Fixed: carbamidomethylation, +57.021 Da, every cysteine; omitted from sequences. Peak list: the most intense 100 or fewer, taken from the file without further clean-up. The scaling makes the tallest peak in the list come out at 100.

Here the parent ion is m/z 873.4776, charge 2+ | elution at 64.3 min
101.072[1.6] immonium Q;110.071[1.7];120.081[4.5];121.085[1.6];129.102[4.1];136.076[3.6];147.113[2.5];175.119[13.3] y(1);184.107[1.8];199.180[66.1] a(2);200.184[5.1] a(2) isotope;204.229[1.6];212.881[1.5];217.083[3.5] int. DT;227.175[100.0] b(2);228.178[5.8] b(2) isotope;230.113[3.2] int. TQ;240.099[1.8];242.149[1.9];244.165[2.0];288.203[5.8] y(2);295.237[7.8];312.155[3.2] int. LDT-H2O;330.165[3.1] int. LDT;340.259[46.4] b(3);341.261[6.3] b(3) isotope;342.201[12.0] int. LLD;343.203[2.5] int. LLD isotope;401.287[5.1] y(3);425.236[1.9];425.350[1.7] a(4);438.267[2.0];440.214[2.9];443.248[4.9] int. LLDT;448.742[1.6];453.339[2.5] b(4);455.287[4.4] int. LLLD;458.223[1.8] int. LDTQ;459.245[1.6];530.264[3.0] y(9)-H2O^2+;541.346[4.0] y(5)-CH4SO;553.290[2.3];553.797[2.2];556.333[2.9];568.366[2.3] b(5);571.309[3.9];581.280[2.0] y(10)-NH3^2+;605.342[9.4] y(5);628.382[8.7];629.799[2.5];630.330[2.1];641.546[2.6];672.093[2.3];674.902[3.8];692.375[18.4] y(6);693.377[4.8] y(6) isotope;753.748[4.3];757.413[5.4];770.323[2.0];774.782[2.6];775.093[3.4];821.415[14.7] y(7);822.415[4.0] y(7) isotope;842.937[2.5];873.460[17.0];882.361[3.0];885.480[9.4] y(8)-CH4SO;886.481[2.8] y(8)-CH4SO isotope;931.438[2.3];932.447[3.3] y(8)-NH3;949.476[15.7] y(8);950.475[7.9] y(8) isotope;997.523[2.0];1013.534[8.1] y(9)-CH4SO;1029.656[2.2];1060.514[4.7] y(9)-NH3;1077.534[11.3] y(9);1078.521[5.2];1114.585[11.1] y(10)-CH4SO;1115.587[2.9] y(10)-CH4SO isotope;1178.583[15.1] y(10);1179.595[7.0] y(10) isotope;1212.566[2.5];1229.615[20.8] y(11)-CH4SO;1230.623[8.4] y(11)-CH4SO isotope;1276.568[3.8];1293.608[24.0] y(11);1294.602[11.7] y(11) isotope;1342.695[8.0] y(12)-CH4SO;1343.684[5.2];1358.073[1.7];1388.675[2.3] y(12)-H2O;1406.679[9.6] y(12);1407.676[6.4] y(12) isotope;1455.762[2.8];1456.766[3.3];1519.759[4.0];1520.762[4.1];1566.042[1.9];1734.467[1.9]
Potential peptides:
#1 LLLLDTQQESGM(ox)LLR, 0.99
PTMs: oxidation on M12
Elemental formula: C75H132N20O25S
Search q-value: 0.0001
Source protein: Pre-rRNA-processing protein TSR1 homolog (Tsr1, Q5SWD9)
Residues: 220-234
Organism: Mus musculus
Neutral mass: 1744.941 Da
Order not shown by the fragments: G11-M12

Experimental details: The analysed material came from Mus musculus. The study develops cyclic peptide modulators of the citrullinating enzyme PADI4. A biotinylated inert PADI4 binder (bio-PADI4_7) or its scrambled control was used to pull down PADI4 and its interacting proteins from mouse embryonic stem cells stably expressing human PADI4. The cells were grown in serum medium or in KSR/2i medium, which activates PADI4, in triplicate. Conditions of this sample: strain: E14 mouse embryonic stem cells; material: cell lysate; genotype: stable expression of human PADI4; extract: cyclic peptide pull-down. Digestion enzyme: trypsin. Spectra from Q Exactive, fragmentation method HCD.